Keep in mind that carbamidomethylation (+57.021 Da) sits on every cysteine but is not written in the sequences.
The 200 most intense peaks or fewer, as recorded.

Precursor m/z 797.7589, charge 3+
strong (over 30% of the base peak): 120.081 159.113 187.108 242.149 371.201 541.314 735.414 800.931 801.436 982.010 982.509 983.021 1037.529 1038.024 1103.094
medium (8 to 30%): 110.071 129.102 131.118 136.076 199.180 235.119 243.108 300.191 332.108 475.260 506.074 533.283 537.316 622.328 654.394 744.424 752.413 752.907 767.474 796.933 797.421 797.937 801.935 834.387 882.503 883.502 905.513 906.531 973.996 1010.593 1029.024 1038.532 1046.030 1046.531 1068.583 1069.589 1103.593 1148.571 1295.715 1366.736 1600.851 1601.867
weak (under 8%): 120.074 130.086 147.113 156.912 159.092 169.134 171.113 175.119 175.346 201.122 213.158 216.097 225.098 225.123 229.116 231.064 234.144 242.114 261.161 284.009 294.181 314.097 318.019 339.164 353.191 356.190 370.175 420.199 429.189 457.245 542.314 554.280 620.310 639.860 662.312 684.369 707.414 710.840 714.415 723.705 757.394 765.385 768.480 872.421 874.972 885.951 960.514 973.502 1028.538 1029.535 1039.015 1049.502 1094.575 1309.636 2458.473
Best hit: SVLQNTFPHANIWDILGIHSK as its M+1 isotope
Probability correct: 0.90
PTMs: none; Elemental formula: C110H168N30O30; Matched intensity: 63%; Observed mass: 2390.255 Da (M+1 peak)
Matched peaks: 110.071 imm. H, 120.081 imm. F, 129.102 y1-H2O, 130.086 y1-NH3, 147.113 y1, 159.092 imm. W, 159.113 a2, 171.113 int. LG, 187.108 b2, 201.122 int. DI-CO, 213.158 int. VL, 216.097 int. NT, 225.098 int. HS, 229.116 int. DI, 234.144 y2, 235.119 int. PH, 242.149 int. LQ, 243.108 int. QN, 300.191 b3, 353.191 y3-H2O, 356.190 int. LQN, 371.201 y3, 420.199 int. PHAN, 533.283 int. PHANI, 541.314 y5, 542.314 y5 isotope, 654.394 y6, 752.413 y13 2+, 767.474 y7, 768.480 y7 isotope, 797.421 precursor 3+, 800.931 y14 2+, 801.436 y14 2+ isotope, 801.935 y14 2+ 2nd isotope, 882.503 y8, 883.502 y8 isotope, 973.502 y17-NH3 2+, 973.996 y17-NH3 2+ isotope, 982.010 y17 2+, 982.509 y17 2+ isotope, 1037.529 y18-NH3 2+, 1038.024 y18-NH3 2+ isotope, 1038.532 y18-NH3 2+ 2nd isotope, 1046.030 y18 2+, 1046.531 y18 2+ isotope, 1068.583 y9, 1069.589 y9 isotope, 1295.715 y11, 1366.736 y12, 1600.851 y14, 1601.867 y14 isotope

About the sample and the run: The sample is from Homo sapiens. Proteins were digested with trypsin. Spectra were acquired by HCD fragmentation.